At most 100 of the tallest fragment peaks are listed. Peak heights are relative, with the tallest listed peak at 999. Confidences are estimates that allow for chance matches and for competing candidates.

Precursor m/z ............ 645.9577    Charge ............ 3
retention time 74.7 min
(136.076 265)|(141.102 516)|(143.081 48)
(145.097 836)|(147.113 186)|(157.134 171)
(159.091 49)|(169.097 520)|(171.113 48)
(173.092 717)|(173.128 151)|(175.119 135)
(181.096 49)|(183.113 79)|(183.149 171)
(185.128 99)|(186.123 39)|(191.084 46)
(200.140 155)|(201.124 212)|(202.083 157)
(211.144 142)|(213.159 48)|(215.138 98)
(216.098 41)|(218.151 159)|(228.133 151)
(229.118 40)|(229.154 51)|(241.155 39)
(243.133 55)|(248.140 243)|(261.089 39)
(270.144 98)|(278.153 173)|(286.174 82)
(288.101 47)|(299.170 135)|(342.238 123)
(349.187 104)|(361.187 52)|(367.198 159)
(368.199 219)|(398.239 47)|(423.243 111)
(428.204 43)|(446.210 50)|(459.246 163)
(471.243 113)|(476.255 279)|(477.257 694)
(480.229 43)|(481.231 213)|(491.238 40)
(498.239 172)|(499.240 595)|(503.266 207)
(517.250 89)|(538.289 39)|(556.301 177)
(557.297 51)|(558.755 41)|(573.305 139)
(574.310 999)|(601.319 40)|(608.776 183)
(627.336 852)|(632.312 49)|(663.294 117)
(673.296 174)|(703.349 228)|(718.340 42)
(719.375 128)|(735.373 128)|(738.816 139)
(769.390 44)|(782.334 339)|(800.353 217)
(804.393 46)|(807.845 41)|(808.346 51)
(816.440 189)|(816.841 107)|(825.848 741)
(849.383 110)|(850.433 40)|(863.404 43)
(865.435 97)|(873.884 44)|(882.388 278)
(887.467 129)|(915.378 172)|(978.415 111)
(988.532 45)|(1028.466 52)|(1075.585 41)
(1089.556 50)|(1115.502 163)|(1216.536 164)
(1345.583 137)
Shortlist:
#1 TAISSMETSLDHC[Carbamidomethyl]GPMAK, probability 0.99
Mods: carbamidomethylation on C13
Molecular formula: C78H130N22O29S3
Monoisotopic mass: 1934.8536 Da
Share of listed intensity explained: 34%
Backbone bonds with an ion: 15 of 17
Peptide ends: one end was not made by the enzyme
Residues whose order the peaks leave open: T1-A2, G14-P15
Fragment ions: 145.097 -> a2, 147.113 -> y1, 173.092 -> b2, 200.140 -> y2-H2O, 201.124 -> y2-NH3, 218.151 -> y2, 286.174 -> b3, 349.187 -> y3, 503.266 -> y5, 608.776 -> y11^2+, 663.294 -> y6, 673.296 -> y12^2+, 738.816 -> y13^2+, 782.334 -> y14^2+, 800.353 -> y7, 816.841 -> y15-H2O^2+, 825.848 -> y15^2+, 873.884 -> y16-NH3^2+, 882.388 -> y16^2+, 915.378 -> y8, 1028.466 -> y9, 1115.502 -> y10, 1216.536 -> y11, 1345.583 -> y12

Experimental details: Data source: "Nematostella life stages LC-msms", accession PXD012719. Sampled organism(s): Nematostella vectensis. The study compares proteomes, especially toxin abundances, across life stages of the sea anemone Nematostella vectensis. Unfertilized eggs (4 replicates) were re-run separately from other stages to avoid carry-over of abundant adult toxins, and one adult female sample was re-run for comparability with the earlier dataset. The protein sample was treated with trypsin for digestion. Fragmentation was carried out by HCD, with Q Exactive as the instrument.